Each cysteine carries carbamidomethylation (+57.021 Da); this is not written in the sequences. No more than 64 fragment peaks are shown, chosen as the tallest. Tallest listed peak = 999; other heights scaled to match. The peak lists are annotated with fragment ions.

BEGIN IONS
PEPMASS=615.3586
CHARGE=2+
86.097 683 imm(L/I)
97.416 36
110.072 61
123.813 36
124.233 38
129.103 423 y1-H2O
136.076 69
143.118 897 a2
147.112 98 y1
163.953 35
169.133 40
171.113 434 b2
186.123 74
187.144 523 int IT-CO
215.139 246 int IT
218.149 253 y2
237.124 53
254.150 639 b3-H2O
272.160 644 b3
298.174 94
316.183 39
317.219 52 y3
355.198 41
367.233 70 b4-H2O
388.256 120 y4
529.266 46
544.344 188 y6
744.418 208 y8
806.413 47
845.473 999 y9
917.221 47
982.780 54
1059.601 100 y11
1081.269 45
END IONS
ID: GITLTEAGVAVAK
Confidence: firm, 99%
Elemental formula: C54H96N14O18; Precursor error: -0.0 ppm; Explained intensity: 89%; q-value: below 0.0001; From protein: Putative iron (Metal) dependent repressor, DtxR family (NVIE_007770, A0A060HN55); Location: 84-96; Organism: Nitrososphaera viennensis; Observed mass: 1228.703 Da; Order not shown by the fragments: G1-I2, E6-A7, G8-V9

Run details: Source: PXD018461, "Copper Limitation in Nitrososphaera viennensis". The sample comes from Nitrososphaera viennensis EN76. Recorded for this sample: strain: EN76; material: cells; treatment: copper limitation (TETA chelator); time: 13 days; extract: TRIzol protein extract. Digestion was done with trypsin. The instrument was Q Exactive Plus. Peaks come from MaxQuant's processed lists, in which most multiply charged fragments are given as 1+.